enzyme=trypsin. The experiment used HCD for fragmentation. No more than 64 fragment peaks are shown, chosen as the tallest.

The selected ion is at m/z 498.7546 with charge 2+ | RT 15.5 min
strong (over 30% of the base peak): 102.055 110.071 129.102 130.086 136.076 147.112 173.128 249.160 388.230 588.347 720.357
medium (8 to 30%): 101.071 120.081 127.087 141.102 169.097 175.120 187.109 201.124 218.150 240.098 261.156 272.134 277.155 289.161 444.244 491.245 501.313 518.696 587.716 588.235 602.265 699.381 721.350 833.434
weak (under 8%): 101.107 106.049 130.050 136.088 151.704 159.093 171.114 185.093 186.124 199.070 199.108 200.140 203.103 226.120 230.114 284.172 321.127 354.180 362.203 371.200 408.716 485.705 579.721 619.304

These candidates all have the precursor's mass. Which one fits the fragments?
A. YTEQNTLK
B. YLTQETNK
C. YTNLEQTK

B fits best. b and y ions matched to peaks: 2 for A, 8 for B and 2 for C.

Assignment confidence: almost certain, 99%
Interpreted peaks: 101.071: immonium Q, 101.107: immonium K, 102.055: immonium E, 129.102: y1-H2O, 130.086: y1-NH3, 136.076: immonium Y, 147.112: y1, 249.160: a2, 261.156: y2, 277.155: b2, 362.203: y3, 491.245: y4, 619.304: y5, 720.357: y6, 833.434: y7